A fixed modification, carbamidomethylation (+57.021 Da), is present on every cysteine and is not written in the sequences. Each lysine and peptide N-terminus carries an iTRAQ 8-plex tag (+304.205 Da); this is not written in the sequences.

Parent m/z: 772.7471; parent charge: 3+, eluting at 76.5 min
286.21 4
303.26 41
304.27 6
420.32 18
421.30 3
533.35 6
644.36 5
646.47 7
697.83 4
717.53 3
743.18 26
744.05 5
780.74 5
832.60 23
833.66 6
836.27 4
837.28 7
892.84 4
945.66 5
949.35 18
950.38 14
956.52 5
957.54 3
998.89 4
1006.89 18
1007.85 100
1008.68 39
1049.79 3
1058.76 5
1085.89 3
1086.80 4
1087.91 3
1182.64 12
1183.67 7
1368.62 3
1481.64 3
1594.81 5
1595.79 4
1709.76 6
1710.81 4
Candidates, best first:
1. DLLADLIGCQRLPEDQR: confident, 99%
Theoretical neutral mass: 2315.2210 Da
Mass error: -0.7 ppm
Backbone bonds with an ion: 10 of 16
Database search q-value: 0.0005
Observed mass: 2315.219 Da
Peak labels: 303.26 (y2+), 644.36 (y5+), 743.18 (y12++), 836.27 (y14++), 949.35 (y16++), 420.32 (b1+), 533.35 (b2+), 646.47 (b3+), 717.53 (b4+), 832.60 (b5+), 945.66 (b6+), 1058.76 (b7+), 780.74 (b11++), 837.28 (b12++), 1007.85 (b15++), 286.21 (y2-NH3+), 421.30 (b1+ M+1), 833.66 (b5+ M+1)

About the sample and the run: Material from Rattus rattus was analysed. Experimental condition: material: INS-1E insulinoma cells; strain: INS-1E. Protein cleavage by trypsin. Instrument: LTQ Orbitrap Velos (fragmentation by CID). Expect fragment mass errors of up to 0.5 m/z.